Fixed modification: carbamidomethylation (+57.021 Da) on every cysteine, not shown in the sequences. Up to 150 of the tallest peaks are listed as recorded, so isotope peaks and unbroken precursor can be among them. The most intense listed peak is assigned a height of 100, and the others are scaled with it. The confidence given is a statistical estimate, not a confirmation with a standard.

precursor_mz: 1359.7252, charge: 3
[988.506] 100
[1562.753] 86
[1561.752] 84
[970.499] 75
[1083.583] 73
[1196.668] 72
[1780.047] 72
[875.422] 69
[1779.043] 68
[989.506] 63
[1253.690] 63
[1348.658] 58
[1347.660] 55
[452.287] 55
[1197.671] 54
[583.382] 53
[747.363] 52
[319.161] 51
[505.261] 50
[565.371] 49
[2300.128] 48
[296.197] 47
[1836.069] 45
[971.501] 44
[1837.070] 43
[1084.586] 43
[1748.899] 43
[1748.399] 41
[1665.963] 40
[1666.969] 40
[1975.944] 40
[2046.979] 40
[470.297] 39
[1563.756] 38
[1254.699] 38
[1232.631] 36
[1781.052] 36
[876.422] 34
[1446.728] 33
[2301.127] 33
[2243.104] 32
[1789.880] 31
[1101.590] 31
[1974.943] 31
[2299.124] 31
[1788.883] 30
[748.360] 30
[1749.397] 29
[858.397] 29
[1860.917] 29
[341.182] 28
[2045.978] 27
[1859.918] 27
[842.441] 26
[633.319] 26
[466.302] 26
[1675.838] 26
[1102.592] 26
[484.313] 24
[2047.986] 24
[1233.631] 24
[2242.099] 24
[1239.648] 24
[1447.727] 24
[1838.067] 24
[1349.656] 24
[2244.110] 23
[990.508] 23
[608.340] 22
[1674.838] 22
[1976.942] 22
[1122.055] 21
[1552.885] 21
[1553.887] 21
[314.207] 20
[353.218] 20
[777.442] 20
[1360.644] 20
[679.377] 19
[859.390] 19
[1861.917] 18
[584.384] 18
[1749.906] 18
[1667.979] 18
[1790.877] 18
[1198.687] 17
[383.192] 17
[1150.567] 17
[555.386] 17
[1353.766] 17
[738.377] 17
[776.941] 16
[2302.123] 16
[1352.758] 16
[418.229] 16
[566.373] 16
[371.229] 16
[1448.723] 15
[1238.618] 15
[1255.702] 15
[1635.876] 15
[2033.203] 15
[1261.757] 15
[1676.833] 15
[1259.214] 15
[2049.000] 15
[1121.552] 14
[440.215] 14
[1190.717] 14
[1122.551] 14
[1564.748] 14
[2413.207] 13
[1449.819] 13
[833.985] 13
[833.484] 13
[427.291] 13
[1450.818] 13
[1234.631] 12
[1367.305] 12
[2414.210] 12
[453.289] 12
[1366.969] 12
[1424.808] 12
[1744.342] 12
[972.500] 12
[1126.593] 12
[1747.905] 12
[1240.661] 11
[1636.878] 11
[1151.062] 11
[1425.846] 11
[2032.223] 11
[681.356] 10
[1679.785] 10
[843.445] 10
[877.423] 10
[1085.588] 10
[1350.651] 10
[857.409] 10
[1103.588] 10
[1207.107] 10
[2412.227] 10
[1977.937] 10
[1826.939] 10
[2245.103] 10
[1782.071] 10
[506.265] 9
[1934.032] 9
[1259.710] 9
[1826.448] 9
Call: ITVLGVPDKPGIAYQILGPVADANIDVDMIIQNQSVDGK [high, 99%]
Elemental formula: C181H298N46O58S; Calculated mass: 4076.1504 Da; Precursor mass error: +0.8 ppm; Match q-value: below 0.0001; Source protein: Aspartokinase (lysC, Q0KCA5); Precursor neutral mass: 4076.154 Da; Residues the ladder does not order: I1-V3, P7-I12, P19-V20, D37-K39
What each peak is:
| m/z | ion |
|---|---|
| 296.197 | b3-H2O |
| 314.207 | b3 |
| 319.161 | y3 |
| 341.182 | internal PDK |
| 371.229 | internal TVLG |
| 383.192 | internal PVAD |
| 418.229 | y4 |
| 427.291 | b4 |
| 466.302 | b5-H2O |
| 484.313 | b5 |
| 505.261 | y5 |
| 506.265 | y5 M+1 |
| 555.386 | a6 |
| 565.371 | b6-H2O |
| 566.373 | b6-H2O M+1 |
| 583.382 | b6 |
| 584.384 | b6 M+1 |
| 608.340 | internal PDKPGI |
| 633.319 | y6 |
| 747.363 | y7 |
| 748.360 | y7 M+1 |
| 776.941 | b15²⁺ |
| 777.442 | b15²⁺ M+1 |
| 833.484 | b16²⁺ |
| 833.985 | b16²⁺ M+1 |
| 857.409 | y8-H2O |
| 858.397 | y8-NH3 |
| 875.422 | y8 |
| 876.422 | y8 M+1 |
| 877.423 | y8 M+2 |
| 970.499 | y9-H2O |
| 971.501 | y9-H2O M+1 |
| 972.500 | y9-H2O M+2 |
| 988.506 | y9 |
| 989.506 | y9 M+1 |
| 990.508 | y9 M+2 |
| 1083.583 | y10-H2O |
| 1084.586 | y10-H2O M+1 |
| 1085.588 | y10-H2O M+2 |
| 1101.590 | y10 |
| 1102.592 | y10 M+1 |
| 1103.588 | y10 M+2 |
| 1121.552 | y21²⁺ |
| 1122.055 | y21²⁺ M+1 |
| 1122.551 | y21²⁺ M+2 |
| 1190.717 | b12 |
| 1232.631 | y11 |
| 1233.631 | y11 M+1 |
| 1234.631 | y11 M+2 |
| 1261.757 | b13 |
| 1347.660 | y12 |
| 1348.658 | y12 M+1 |
| 1349.656 | y12 M+2 |
| 1350.651 | y12 M+3 |
| 1424.808 | b14 |
| 1446.728 | y13 |
| 1447.727 | y13 M+1 |
| 1448.723 | y13 M+2 |
| 1552.885 | b15 |
| 1553.887 | b15 M+1 |
| 1561.752 | y14 |
| 1562.753 | y14 M+1 |
| 1563.756 | y14 M+2 |
| 1564.748 | y14 M+3 |
| 1665.963 | b16 |
| 1666.969 | b16 M+1 |
| 1667.979 | b16 M+2 |
| 1674.838 | y15 |
| 1675.838 | y15 M+1 |
| 1676.833 | y15 M+2 |
| 1747.905 | y33²⁺ |
| 1748.399 | y33²⁺ M+1 |
| 1748.899 | y33²⁺ M+2 |
| 1749.397 | y33²⁺ M+3 |
| 1779.043 | b17 |
| 1780.047 | b17 M+1 |
| 1781.052 | b17 M+2 |
| 1788.883 | y16 |
| 1789.880 | y16 M+1 |
| 1790.877 | y16 M+2 |
| 1836.069 | b18 |
| 1837.070 | b18 M+1 |
| 1838.067 | b18 M+2 |
| 1859.918 | y17 |
| 1860.917 | y17 M+1 |
| 1861.917 | y17 M+2 |
| 1974.943 | y18 |
| 1975.944 | y18 M+1 |
| 1976.942 | y18 M+2 |
| 1977.937 | y18 M+3 |
| 2045.978 | y19 |
| 2046.979 | y19 M+1 |
| 2047.986 | y19 M+2 |
| 2049.000 | y19 M+3 |
| 2242.099 | y21 |
| 2243.104 | y21 M+1 |
| 2244.110 | y21 M+2 |
| 2245.103 | y21 M+3 |
| 2299.124 | y22 |
| 2300.128 | y22 M+1 |
| 2301.127 | y22 M+2 |
| 2302.123 | y22 M+3 |
| 2412.227 | y23 |

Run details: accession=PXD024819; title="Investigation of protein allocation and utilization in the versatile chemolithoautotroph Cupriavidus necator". This sample is of Cupriavidus necator H16 origin. Sample conditions: strain: H16 (DSM 428); genome: GCA_000009285.2; material: whole cells; setting: chemostat steady state; medium: minimal medium, ammonium limitation (fructose carbon source); dilution rate: 0.25 per hour. The protease here was trypsin. MS/MS on Q Exactive HF, fragmentation by HCD.